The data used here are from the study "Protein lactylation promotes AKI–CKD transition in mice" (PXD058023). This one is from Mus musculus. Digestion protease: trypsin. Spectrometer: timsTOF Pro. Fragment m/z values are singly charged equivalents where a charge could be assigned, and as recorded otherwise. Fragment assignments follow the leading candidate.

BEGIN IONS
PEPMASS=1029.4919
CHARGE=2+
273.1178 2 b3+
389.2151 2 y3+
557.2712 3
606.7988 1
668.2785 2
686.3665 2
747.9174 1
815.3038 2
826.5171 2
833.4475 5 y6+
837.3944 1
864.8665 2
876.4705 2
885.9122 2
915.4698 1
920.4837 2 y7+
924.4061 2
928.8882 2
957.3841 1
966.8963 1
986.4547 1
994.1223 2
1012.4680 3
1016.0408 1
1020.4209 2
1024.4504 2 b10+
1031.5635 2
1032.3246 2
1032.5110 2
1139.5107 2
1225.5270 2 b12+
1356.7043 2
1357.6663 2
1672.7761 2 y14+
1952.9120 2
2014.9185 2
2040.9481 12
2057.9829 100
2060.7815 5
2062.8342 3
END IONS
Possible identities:
#1 TGNITSEGTYNSPFK(lac)DVR | very low